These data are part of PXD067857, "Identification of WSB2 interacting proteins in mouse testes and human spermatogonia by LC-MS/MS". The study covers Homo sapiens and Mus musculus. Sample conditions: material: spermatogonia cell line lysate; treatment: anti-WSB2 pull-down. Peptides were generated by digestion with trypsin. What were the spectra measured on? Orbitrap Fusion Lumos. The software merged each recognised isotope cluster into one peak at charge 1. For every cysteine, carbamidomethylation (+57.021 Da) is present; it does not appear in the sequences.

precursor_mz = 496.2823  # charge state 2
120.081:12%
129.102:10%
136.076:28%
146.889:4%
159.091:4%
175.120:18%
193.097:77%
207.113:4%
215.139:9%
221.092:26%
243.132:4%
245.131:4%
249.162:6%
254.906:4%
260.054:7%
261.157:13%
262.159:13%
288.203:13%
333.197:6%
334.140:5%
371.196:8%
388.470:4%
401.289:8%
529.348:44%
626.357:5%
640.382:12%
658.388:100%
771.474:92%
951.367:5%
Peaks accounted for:
y1 +R	175.120
y2 +L	288.203
y3 +L	401.289
y4 +Q	529.348
y5 +E	658.388
y6 +L	771.474
b2 +GY	221.092
y5-H2O	640.382
a2	193.097
internal LEQ	371.196
immonium Y	136.076
Top candidate: GYLEQLLR
Conf.: 99%
Modified residues: none
Chemical formula: C45H74N12O13
Theoretical neutral mass: 990.5498 Da
Precursor error: +0.2 ppm
Intensity explained: 78%
Bonds covered: 6 of 7
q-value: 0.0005
Protein: Alpha-S1-casein (CSN1S1, P02662)
Species: Bos taurus
Measured neutral mass: 990.550 Da